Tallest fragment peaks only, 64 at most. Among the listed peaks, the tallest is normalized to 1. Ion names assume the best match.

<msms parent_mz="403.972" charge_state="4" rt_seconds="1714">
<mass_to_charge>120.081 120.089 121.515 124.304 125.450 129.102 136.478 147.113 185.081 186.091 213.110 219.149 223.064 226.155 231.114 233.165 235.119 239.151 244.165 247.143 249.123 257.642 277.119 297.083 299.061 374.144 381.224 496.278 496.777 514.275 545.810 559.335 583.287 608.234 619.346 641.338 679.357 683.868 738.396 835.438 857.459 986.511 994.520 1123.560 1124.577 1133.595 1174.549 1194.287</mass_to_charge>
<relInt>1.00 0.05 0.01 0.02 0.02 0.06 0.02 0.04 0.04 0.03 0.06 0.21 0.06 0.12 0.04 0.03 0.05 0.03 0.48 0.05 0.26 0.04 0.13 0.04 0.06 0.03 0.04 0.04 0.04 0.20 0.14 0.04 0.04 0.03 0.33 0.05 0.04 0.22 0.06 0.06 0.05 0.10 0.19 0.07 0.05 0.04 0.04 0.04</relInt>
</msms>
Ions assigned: 147.113 y1 +K; 244.165 y2 +P; 381.224 y3 +H; 641.338 y5 +PY; 738.396 y6 +P; 835.438 y7 +P; 496.278 y8^2 +R; 545.810 y9^2 +V; 619.346 y10^2 +F; 683.868 y11^2 +E; 247.143 b2 +VF; 129.102 y1-18; 226.155 y2-18; 857.459 b7-18; 219.149 a2; 235.119 internal-HP; 249.123 internal-FE-28; 277.119 internal-FE; 120.081 Imm-F; 496.777 y8^2 M+1
Top candidate: VFEFVRPPPYHPK
Reliability: 0.99
Could also be: none close
Chemical formula: C80H113N19O17 | Monoisotopic mass: 1611.8562 Da | Intensity explained: 70% | Bond coverage: 10 of 12 | Protein's organism: Homo sapiens

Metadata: This one is from Homo sapiens. Recorded for this sample: run type: fraction series; strain: Hep3B; material: cells; health: hepatocellular carcinoma; method: Q Exactive, data-dependent LC-MS/MS; fraction: fraction 17. Spectra were acquired by HCD fragmentation.